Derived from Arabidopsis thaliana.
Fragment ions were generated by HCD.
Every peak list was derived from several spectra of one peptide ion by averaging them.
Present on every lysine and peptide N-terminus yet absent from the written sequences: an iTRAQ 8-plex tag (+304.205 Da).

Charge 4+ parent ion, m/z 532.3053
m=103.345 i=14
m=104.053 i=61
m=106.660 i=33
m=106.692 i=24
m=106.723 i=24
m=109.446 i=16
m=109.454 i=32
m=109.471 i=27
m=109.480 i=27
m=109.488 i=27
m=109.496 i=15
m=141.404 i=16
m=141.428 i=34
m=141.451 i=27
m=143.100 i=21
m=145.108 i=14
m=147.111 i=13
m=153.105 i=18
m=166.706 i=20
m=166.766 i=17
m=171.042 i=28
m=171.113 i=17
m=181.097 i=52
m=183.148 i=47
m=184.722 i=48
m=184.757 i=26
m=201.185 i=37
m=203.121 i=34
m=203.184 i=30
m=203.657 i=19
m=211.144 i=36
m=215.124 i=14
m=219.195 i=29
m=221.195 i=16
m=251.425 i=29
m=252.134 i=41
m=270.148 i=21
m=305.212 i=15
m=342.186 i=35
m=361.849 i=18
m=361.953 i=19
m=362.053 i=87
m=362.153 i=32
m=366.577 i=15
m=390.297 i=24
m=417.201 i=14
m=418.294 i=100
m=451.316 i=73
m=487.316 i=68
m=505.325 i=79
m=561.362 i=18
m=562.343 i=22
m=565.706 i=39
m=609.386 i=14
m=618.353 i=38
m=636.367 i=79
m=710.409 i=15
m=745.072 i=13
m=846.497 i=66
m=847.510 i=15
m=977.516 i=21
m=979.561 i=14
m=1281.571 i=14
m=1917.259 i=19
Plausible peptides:
1. ISMPIMVAPTAMQK, probability 99%
Molecular formula: C80[13C]14H164N22[15N]2O24S3 | Calculated mass: 2125.1923 Da | Explained intensity: 40% | Species: Arabidopsis thaliana | Residues the ladder does not order: P4-I5, M6-A8, P9-A11, M12-Q13
Fragment annotation:
  418.294 b1
  505.325 b2
  636.367 b3
  451.316 y1
  487.316 b2-H2O
  846.497 b5
  104.053 Imm-M
  252.134 APT-H2O internal
  618.353 b3-H2O
  342.186 MPI internal
  390.297 a1
  562.343 y2-NH3
  270.148 APT internal
  561.362 y2-H2O
  847.510 b5 isotope
  305.212 cleaved tag
  710.409 y3
  979.561 y6